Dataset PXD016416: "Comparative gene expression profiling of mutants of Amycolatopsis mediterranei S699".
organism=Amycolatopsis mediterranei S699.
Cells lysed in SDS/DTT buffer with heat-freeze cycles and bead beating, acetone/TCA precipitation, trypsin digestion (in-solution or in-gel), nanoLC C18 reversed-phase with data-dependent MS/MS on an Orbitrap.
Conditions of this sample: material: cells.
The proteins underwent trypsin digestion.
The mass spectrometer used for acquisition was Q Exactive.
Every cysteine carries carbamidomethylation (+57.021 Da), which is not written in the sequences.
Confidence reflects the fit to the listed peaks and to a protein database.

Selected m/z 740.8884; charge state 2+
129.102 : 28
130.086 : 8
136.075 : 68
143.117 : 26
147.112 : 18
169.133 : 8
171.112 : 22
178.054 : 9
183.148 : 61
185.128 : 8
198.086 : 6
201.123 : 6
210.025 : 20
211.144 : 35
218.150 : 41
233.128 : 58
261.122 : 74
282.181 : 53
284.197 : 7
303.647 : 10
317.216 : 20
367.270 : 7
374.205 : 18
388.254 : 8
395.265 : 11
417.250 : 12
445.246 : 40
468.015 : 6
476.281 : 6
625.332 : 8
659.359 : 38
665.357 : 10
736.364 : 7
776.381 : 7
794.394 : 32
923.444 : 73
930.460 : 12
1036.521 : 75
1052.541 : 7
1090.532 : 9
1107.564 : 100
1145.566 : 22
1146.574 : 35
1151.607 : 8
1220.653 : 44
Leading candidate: YPIAIEENYAVAK [firm, 99%]
Monoisotopic mass: 1479.7609 Da
Explained intensity: 86%
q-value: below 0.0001
Protein: Lipase (RAM_01600, A0A9R0NQM0)
Organism: Amycolatopsis mediterranei
Order not fixed by the main ion series: none
Explained peaks: 147.112 y1; 218.150 y2; 317.216 y3; 388.254 y4; 665.357 y6; 794.394 y7; 923.444 y8; 1036.521 y9; 1107.564 y10; 1220.653 y11; 659.359 y12(2+); 261.122 b2; 374.205 b3; 445.246 b4; 930.460 b8; 129.102 y1-H2O; 130.086 y1-NH3; 201.123 y2-NH3; 776.381 y7-H2O; 1090.532 y10-NH3; 233.128 a2; 417.250 a4; 143.117 internal AV-CO; 171.112 internal AV; 183.148 internal PI-CO; 185.128 internal IA; 211.144 internal PI; 282.181 internal PIA; 395.265 internal PIAI; 136.075 Imm-Y